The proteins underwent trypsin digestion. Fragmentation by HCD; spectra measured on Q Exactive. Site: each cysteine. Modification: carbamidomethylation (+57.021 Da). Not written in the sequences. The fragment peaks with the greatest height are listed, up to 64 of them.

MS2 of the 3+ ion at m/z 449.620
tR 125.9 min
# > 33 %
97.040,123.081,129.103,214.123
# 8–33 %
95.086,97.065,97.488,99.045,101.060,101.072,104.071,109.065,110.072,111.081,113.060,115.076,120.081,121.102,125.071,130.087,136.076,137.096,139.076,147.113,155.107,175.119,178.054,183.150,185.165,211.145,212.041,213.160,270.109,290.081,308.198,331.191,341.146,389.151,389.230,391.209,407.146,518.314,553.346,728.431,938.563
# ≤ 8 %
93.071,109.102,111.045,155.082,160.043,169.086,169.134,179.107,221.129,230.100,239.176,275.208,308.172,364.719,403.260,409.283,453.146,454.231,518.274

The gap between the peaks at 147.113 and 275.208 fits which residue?
A difference of 128.095 is observed; it matches lysine (K), residue mass 128.095.

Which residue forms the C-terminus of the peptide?
K, lysine.

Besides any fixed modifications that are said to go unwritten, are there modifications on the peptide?
Nope.

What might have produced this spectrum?
IVVPPLPGDALKK (confidence 99%)

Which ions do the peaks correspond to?
147.113 -> y1; 275.208 -> y2; 728.431 -> y7; 364.719 -> y7++; 938.563 -> y9; 518.314 -> y10++; 213.160 -> b2; 409.283 -> b4; 129.103 -> y1-H2O; 130.087 -> y1-NH3; 185.165 -> a2

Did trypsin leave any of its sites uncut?
The chain stayed uncut after K12, which makes 1.

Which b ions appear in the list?
b2 and b4.

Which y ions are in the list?
y1, y2, y7, y9 and y10.

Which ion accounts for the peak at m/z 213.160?
Ion: b2. m/z: 213.160. Corresponds to the first 2 residues (IV), charge 1+.